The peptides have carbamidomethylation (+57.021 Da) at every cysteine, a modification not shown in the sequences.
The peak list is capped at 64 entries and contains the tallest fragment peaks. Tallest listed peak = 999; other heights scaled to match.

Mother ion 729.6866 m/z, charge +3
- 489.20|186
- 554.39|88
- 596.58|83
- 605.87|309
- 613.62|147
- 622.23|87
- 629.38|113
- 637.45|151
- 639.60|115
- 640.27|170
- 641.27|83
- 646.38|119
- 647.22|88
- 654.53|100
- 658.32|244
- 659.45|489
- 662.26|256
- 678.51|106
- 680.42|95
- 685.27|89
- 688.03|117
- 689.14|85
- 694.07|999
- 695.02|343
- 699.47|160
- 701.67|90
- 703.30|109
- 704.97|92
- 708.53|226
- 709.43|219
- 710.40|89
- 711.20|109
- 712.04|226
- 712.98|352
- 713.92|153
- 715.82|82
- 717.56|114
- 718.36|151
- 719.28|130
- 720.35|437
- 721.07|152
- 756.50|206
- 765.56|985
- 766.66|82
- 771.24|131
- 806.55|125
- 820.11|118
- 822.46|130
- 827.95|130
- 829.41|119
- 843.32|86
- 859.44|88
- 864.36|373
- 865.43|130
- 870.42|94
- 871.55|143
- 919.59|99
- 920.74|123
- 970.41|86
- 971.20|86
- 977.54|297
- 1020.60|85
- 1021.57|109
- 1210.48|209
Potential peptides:
* EVASGTIPDPGWIEDSGEVTK (confidence 0.60)
Ions assigned:
- 489.20|186 [?]
- 554.39|88 [?]
- 596.58|83 [?]
- 605.87|309 [b12++]
- 613.62|147 [?]
- 622.23|87 [?]
- 629.38|113 [?]
- 637.45|151 [?]
- 639.60|115 [?]
- 640.27|170 [b7-H2O]
- 641.27|83 [b7-H2O isotope]
- 646.38|119 [?]
- 647.22|88 [?]
- 654.53|100 [?]
- 658.32|244 [b7]
- 659.45|489 [y12++]
- 662.26|256 [b13++]
- 678.51|106 [?]
- 680.42|95 [?]
- 685.27|89 [?]
- 688.03|117 [?]
- 689.14|85 [?]
- 694.07|999 [?]
- 695.02|343 [?]
- 699.47|160 [?]
- 701.67|90 [?]
- 703.30|109 [?]
- 704.97|92 [?]
- 708.53|226 [?]
- 709.43|219 [?]
- 710.40|89 [?]
- 711.20|109 [?]
- 712.04|226 [?]
- 712.98|352 [?]
- 713.92|153 [?]
- 715.82|82 [?]
- 717.56|114 [?]
- 718.36|151 [?]
- 719.28|130 [?]
- 720.35|437 [?]
- 721.07|152 [?]
- 756.50|206 [?]
- 765.56|985 [y14++]
- 766.66|82 [?]
- 771.24|131 [?]
- 806.55|125 [?]
- 820.11|118 [?]
- 822.46|130 [?]
- 827.95|130 [b16++]
- 829.41|119 [?]
- 843.32|86 [?]
- 859.44|88 [?]
- 864.36|373 [y8]
- 865.43|130 [y8 isotope]
- 870.42|94 [b9]
- 871.55|143 [?]
- 919.59|99 [?]
- 920.74|123 [?]
- 970.41|86 [b19++]
- 971.20|86 [?]
- 977.54|297 [y9]
- 1020.60|85 [?]
- 1021.57|109 [?]
- 1210.48|209 [b12]

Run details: Protease: trypsin. Ion dissociation was performed by CID. Fragment tolerance: 0.5 m/z.